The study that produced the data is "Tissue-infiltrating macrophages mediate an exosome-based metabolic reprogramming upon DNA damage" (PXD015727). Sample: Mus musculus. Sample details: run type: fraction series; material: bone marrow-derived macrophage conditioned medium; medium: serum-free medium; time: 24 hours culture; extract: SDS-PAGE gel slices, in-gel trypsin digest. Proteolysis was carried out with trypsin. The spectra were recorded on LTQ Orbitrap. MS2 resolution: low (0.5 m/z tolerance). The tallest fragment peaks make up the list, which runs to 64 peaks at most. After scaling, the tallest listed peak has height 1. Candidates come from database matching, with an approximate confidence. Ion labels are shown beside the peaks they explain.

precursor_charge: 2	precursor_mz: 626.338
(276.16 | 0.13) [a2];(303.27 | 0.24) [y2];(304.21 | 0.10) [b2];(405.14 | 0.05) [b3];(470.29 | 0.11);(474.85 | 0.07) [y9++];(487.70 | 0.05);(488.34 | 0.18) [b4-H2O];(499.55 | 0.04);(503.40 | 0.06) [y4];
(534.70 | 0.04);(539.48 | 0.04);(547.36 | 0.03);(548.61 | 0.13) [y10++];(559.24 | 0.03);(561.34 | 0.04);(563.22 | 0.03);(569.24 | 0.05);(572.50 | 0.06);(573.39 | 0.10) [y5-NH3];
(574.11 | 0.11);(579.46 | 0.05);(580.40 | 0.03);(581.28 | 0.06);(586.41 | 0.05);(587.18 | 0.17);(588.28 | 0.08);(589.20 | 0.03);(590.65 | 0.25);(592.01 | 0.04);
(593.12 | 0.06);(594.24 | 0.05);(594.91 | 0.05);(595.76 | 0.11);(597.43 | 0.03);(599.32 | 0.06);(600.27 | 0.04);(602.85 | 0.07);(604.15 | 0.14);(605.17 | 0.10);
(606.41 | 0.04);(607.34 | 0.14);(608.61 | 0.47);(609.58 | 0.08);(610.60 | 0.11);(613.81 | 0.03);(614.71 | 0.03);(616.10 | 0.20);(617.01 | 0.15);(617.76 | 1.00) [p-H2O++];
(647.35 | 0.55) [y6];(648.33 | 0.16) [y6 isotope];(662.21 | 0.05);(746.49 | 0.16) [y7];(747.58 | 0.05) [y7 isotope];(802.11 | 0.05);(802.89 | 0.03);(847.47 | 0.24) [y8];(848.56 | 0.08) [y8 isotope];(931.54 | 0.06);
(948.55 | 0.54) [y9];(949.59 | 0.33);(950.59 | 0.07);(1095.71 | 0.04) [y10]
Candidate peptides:
#1 [Carbamidomethyl]-VFTTVGSAEKR (prob. 85%)
#2 something else (prob. 15%)
Modifications: carbamidomethylation on the N-terminus
Molecular formula: C54H90N16O18
Calculated mass: 1250.6619 Da
Cleavages seen: 7 of 10
Protein match: Fatty acid synthase (Fasn, P19096)
Residues the ladder does not order: G6-S7, A8-E9, K10-R11